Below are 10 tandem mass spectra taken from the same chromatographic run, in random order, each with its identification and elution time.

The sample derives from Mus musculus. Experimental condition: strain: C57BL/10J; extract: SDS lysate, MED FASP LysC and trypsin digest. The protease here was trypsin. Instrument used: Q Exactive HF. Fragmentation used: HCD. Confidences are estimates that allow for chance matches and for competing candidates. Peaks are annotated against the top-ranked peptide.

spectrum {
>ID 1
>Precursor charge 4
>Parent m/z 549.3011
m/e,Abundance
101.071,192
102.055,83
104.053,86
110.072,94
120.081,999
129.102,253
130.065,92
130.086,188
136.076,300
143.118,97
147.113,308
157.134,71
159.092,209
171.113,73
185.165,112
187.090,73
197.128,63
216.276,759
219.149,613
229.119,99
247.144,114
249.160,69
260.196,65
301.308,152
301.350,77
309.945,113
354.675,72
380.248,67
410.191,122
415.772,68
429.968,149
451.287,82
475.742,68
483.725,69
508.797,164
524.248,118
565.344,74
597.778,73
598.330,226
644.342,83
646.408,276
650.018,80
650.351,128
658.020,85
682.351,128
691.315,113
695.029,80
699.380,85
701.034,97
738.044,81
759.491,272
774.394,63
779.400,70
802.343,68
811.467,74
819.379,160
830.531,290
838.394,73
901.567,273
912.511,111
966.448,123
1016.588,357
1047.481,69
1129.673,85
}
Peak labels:
  147.113 y1 +K
  646.408 y5
  759.491 y6 +I
  380.248 y6^2
  830.531 y7 +A
  415.772 y7^2
  901.567 y8 +A
  451.287 y8^2
  1016.588 y9 +D
  508.797 y9^2
  1129.673 y10 +I
  565.344 y10^2
  650.018 y16^3
  247.144 b2 +VF
  774.394 b6
  129.102 y1-H2O
  130.086 y1-NH3
  524.248 b8-H2O^2
  219.149 a2
  229.119 int(ID)
  101.071 imm(Q)
  104.053 imm(M)
  120.081 imm(F)
  136.076 imm(Y)
  650.351 y16^3 M+1
First choice: VFQDRQYQIDAAIVRIMK, very high, 99%
tR = 86.0 min

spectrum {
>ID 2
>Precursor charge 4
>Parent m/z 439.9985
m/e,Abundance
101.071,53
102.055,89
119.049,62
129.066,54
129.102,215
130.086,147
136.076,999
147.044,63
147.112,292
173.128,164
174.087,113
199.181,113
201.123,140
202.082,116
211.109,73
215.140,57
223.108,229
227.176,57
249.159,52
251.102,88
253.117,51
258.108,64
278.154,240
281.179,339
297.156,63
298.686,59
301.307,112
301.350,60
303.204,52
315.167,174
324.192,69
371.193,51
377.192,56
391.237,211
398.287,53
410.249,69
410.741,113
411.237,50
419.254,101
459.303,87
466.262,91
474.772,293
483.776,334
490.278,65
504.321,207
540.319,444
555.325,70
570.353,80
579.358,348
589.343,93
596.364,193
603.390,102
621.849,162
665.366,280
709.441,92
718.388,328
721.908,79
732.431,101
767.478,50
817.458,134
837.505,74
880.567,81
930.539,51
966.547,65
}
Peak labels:
  147.112 y1 +K
  303.204 y3 +GV
  459.303 y4 +R
  596.364 y5 +H
  298.686 y5^2
  709.441 y6 +I
  837.505 y7 +Q
  419.254 y7^2
  966.547 y8 +E
  483.776 y8^2
  540.319 y9^2 +L
  621.849 y10^2 +Y
  665.366 y11^2 +S
  721.908 y12^2 +I
  202.082 b2 +NS
  315.167 b3 +L
  129.102 y1-H2O
  130.086 y1-NH3
  410.741 y7-NH3^2
  474.772 y8-H2O^2
  297.156 b3-H2O
  174.087 a2
  173.128 int(SL-CO)
  199.181 int(LI-CO)
  201.123 int(SL)
  223.108 int(SY-CO)
  227.176 int(LI)
  251.102 int(SY)
  258.108 int(EQ)
  371.193 int(LEQ)
  101.071 imm(Q)
  102.055 imm(E)
  136.076 imm(Y)
First choice: NSLISYLEQIHRGVK, very high, 99%
Probable co-eluting peptide: YGRIVEVLLMK [z=3] - y2 278.154, b3 377.192, y3 391.237, b4 490.278, y4 504.321, b5 589.343, y5 603.390, b6 718.388, y6 732.431, b7 817.458, b8 930.539
tR = 80.9 min

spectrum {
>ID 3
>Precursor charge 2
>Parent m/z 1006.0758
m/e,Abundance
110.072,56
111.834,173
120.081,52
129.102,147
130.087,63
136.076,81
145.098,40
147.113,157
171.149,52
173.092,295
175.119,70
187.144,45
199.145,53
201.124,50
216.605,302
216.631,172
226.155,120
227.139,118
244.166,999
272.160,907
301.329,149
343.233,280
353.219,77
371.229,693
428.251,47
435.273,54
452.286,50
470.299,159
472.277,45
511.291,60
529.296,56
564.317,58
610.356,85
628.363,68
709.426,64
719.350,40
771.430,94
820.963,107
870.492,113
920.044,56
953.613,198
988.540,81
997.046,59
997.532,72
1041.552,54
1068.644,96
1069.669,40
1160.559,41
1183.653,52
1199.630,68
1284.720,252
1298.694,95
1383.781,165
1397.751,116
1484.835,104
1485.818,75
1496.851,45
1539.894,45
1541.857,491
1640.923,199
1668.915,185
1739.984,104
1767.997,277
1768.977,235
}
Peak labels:
  147.113 y1 +K
  244.166 y2 +P
  343.233 y3 +V
  472.277 y4 +E
  953.613 y8
  1068.644 y9 +D
  1183.653 y10 +D
  1284.720 y11 +T
  1383.781 y12 +V
  1484.835 y13 +T
  1541.857 y14 +G
  771.430 y14^2
  1640.923 y15 +V
  820.963 y15^2
  1739.984 y16 +V
  870.492 y16^2
  920.044 y17^2 +V
  173.092 b2 +TA
  272.160 b3 +V
  371.229 b4 +V
  470.299 b5 +V
  628.363 b7 +GT
  1539.894 b15
  1668.915 b16 +E
  1767.997 b17 +V
  129.102 y1-H2O
  130.087 y1-NH3
  226.155 y2-H2O
  227.139 y2-NH3
  353.219 b4-H2O
  452.286 b5-H2O
  610.356 b7-H2O
  709.426 b8-H2O
  145.098 a2
  171.149 int(VV-CO)
  199.145 int(VV)
  201.124 int(TV)
First choice: TAVVVGTVTDDVRILEVPK, very high, 99%
tR = 92.8 min

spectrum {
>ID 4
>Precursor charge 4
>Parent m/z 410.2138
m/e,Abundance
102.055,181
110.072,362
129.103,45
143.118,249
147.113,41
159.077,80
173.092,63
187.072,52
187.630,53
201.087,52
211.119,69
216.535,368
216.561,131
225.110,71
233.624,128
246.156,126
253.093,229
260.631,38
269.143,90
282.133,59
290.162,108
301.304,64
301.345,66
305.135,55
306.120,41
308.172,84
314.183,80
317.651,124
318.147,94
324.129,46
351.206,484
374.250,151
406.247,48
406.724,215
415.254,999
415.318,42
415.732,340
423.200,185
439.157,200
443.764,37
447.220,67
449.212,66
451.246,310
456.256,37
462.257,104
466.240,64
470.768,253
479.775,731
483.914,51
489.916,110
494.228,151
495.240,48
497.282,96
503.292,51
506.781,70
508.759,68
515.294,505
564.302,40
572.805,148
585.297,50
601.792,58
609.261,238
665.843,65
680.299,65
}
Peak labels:
  147.113 y1 +K
  374.250 y3 +AR
  187.630 y3^2
  503.292 y4 +E
  415.254 y7^2 +ARV
  479.775 y8^2 +E
  515.294 y9^2 +A
  572.805 y10^2 +D
  665.843 y12^2 +DA
  489.916 y13^3 +H
  308.172 b3 +GIH
  423.200 b4 +D
  494.228 b5 +A
  609.261 b6 +D
  305.135 b6^2
  680.299 b7 +A
  129.103 y1-H2O
  406.247 y7-H2O^2
  470.768 y8-H2O^2
  506.781 y9-NH3^2
  564.302 y10-NH3^2
  290.162 b3-H2O
  143.118 a2
  466.240 a5
  159.077 int(DA-CO)
  173.092 int(AE-CO)
  187.072 int(DA)
  201.087 int(AE)
  253.093 int(HD)
  324.129 int(HDA)
  439.157 int(HDAD)
  456.256 int(EARV)
  102.055 imm(E)
  110.072 imm(H)
First choice: GIHDADAEARVEARK, very high, 99%
tR = 20.1 min

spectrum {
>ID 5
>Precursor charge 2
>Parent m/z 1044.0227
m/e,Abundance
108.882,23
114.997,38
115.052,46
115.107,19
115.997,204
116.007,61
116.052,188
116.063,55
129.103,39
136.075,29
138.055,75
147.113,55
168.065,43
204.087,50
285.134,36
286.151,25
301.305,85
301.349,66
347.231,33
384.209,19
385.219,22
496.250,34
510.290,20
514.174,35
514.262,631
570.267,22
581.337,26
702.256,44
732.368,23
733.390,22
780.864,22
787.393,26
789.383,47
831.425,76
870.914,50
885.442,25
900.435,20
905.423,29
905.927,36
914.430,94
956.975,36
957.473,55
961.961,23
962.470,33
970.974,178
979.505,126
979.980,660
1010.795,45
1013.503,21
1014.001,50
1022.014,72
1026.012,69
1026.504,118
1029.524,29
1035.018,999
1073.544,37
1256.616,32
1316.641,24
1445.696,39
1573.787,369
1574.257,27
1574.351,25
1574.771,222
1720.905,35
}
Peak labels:
  147.113 y1 +K
  347.231 y3 +SL
  510.290 y4 +Y
  581.337 y5 +A
  831.425 y7 +SY
  1073.544 y9 +LE
  1316.641 y11 +NE
  1573.787 y13 +TR
  787.393 y13^2
  979.505 y16^2 +RID
  286.151 b2 +ER
  514.262 b4 +ID
  885.442 b7 +TRN
  1256.616 b10 +ELE
  789.383 b13^2 +SYA
  870.914 b14^2 +Y
  914.430 b15^2 +S
  970.974 b16^2 +L
  129.103 y1-H2O
  496.250 b4-H2O
  780.864 b13-NH3^2
  905.423 b15-H2O^2
  905.927 b15-NH3^2
  961.961 b16-H2O^2
  962.470 b16-NH3^2
  1035.018 p-H2O^2
  385.219 int(RID)
  136.075 imm(Y)
First choice: ERIDTRNELESYAYSLK, very high, 99%
tR = 65.2 min

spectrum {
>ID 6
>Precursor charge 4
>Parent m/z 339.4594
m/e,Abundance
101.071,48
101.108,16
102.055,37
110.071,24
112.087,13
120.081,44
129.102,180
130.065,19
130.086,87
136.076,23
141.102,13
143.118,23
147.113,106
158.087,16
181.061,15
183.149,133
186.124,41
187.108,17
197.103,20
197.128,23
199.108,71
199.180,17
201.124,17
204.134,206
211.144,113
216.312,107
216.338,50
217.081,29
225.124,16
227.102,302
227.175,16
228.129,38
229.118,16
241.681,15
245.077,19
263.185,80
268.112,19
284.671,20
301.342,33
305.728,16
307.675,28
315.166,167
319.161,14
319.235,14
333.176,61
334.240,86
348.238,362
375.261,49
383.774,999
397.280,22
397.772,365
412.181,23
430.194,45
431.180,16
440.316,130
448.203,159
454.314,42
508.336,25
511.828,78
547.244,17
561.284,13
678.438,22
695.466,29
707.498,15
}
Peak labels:
  147.113 y1 +K
  204.134 y2 +G
  333.176 y3 +E
  448.203 y4 +D
  561.284 y5 +L
  263.185 b4^2
  695.466 b6 +IG
  348.238 b6^2
  397.772 b7^2 +V
  454.314 b8^2 +L
  511.828 b9^2 +D
  129.102 y1-H2O
  130.086 y1-NH3
  186.124 y2-H2O
  187.108 y2-NH3
  315.166 y3-H2O
  158.087 y3-H2O^2
  430.194 y4-H2O
  431.180 y4-NH3
  508.336 b4-NH3
  678.438 b6-NH3
  101.108 imm(K)
  102.055 imm(E)
  112.087 imm(R-NH3)
First choice: RLVRIGVLDEGK, very high, 99%
tR = 48.1 min

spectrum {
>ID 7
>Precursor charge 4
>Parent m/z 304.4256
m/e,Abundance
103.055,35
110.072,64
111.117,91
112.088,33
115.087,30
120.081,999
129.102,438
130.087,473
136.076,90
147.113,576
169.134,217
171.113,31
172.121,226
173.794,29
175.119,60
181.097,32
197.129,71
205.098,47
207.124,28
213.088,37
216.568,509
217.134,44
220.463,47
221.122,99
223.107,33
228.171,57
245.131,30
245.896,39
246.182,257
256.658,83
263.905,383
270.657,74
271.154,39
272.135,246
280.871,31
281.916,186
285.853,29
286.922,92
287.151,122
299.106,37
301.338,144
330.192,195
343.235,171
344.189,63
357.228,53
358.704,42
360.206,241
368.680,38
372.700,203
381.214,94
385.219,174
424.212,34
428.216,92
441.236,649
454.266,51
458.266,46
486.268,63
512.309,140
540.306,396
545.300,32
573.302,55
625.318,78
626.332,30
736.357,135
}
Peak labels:
  147.113 y1 +K
  246.182 y2 +V
  343.235 y3 +P
  172.121 y3^2
  441.236 b3 +FRH
  221.122 b3^2
  540.306 b4 +V
  270.657 b4^2
  344.189 b5^2 +F
  372.700 b6^2 +G
  129.102 y1-H2O
  130.087 y1-NH3
  228.171 y2-H2O
  454.266 y4-NH3
  287.151 b2-NH3
  424.212 b3-NH3
  428.216 b7-NH3^2
  512.309 a4
  169.134 int(PV-CO)
  197.129 int(PV)
  205.098 int(FG)
  110.072 imm(H)
  112.088 imm(R-NH3)
  120.081 imm(F)
First choice: FRHVFGQPVK, very high, 99%
tR = 29.7 min

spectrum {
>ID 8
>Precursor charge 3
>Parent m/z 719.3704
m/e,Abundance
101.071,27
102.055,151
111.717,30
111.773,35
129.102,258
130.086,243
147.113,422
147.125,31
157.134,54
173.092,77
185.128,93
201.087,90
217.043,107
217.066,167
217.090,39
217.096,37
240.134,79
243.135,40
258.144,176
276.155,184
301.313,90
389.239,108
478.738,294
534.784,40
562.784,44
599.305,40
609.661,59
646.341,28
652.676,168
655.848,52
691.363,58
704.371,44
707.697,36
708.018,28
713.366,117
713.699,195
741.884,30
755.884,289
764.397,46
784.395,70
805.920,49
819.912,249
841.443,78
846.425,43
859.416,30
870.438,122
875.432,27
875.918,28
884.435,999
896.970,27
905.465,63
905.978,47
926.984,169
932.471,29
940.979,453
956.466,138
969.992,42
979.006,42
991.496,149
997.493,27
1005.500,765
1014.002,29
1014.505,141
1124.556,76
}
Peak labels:
  147.113 y1 +K
  276.155 y2 +E
  389.239 y3 +L
  646.341 y5 +QE
  846.425 y7 +AE
  609.661 y15^3
  652.676 y16^3 +E
  201.087 b2 +AE
  784.395 b7
  534.784 b9^2 +QR
  599.305 b10^2 +E
  655.848 b11^2 +L
  691.363 b12^2 +A
  755.884 b13^2 +E
  819.912 b14^2 +Q
  884.435 b15^2 +E
  940.979 b16^2 +L
  1005.500 b17^2 +E
  129.102 y1-H2O
  130.086 y1-NH3
  258.144 y2-H2O
  805.920 y13-NH3^2
  841.443 y14-NH3^2
  969.992 y16-NH3^2
  875.432 b15-H2O^2
  875.918 b15-NH3^2
  932.471 b16-NH3^2
  173.092 a2
  713.366 p-H2O^3
  713.699 p-NH3^3
  157.134 int(LA-CO)
  185.128 int(LA)
  243.135 int(EL)
  101.071 imm(Q)
  102.055 imm(E)
First choice: AEEQAVRQRELAEQELEK, very high, 99%
tR = 38.3 min

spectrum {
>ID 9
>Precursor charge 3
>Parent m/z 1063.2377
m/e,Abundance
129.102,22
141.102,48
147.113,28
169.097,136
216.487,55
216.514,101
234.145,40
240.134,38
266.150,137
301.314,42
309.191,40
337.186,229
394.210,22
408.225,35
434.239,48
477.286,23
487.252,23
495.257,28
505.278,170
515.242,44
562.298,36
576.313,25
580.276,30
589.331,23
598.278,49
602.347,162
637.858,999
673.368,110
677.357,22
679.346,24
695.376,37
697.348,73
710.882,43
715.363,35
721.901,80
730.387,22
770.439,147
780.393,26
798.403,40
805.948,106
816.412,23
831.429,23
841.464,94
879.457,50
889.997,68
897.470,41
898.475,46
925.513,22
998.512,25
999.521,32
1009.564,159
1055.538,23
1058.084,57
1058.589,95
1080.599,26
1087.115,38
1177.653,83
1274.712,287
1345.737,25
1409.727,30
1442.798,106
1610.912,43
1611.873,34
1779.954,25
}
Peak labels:
  147.113 y1 +K
  234.145 y2 +S
  602.347 y6
  770.439 y8 +PA
  841.464 y9 +A
  1009.564 y11 +PA
  505.278 y11^2
  1080.599 y12 +A
  1177.653 y13 +P
  589.331 y13^2
  1274.712 y14 +P
  637.858 y14^2
  1345.737 y15 +A
  673.368 y15^2
  1442.798 y16 +P
  721.901 y16^2
  1610.912 y18 +PA
  805.948 y18^2
  889.997 y20^2 +PA
  925.513 y21^2 +A
  1058.084 y24^2 +PPA
  515.242 b6
  715.363 b8 +TV
  816.412 b9 +T
  1409.727 b16
  129.102 y1-H2O
  598.278 b7-H2O
  697.348 b8-H2O
  798.403 b9-H2O
  897.470 b10-H2O
  998.512 b11-H2O
  1055.538 b12-H2O
  487.252 a6
  141.102 int(PA-CO)
  169.097 int(PA)
  240.134 int(PAA)
  266.150 int(PPA)
  337.186 int(PPAA)
  408.225 int(PAAPA)
  434.239 int(PPAAP)
  898.475 b10-H2O M+1
  1058.589 y24^2 M+1
First choice: EAASGVTVTVTGPPAAPAPAPAPPAPAAPAPGTLSK, very high, 99%
tR = 88.9 min

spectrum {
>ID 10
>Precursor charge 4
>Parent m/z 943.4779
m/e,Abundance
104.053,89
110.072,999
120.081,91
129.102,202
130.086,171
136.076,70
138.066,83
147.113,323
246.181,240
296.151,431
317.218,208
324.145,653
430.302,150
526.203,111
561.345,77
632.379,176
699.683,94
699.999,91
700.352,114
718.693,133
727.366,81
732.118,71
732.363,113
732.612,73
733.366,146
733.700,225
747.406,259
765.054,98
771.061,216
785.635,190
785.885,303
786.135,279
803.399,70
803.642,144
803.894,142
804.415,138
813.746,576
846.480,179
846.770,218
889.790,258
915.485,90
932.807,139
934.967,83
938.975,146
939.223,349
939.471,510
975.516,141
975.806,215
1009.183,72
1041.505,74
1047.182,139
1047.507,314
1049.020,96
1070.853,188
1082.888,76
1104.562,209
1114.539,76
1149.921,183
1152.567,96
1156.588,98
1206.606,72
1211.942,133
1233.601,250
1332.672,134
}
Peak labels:
  147.113 y1 +K
  246.181 y2 +V
  317.218 y3 +A
  430.302 y4 +L
  561.345 y5 +M
  632.379 y6 +A
  747.406 y7 +D
  846.480 y8 +V
  975.516 y9 +E
  1104.562 y10 +E
  1233.601 y11 +E
  1332.672 y12 +V
  1149.921 y30^3
  1211.942 y31^3 +W
  324.145 b2 +HW
  526.203 b4 +SD
  1049.020 b17^2
  699.683 b17^3
  733.366 b18^3 +T
  771.061 b19^3 +L
  813.746 b20^3 +Q
  846.770 b21^3 +V
  889.790 b22^3 +E
  975.806 b24^3 +EE
  1047.182 b26^3 +VD
  1070.853 b27^3 +A
  1114.539 b28^3 +M
  129.102 y1-H2O
  130.086 y1-NH3
  296.151 a2
  938.975 p-H2O^4
  939.223 p-NH3^4
  104.053 imm(M)
  110.072 imm(H)
  733.700 b18^3 M+1
  939.471 p-NH3^4 M+1
  1047.507 b26^3 M+1
First choice: HWSDMLANPRRPIAQWHTLQVEEEVDAMLAVK, very high, 99%
tR = 104.0 min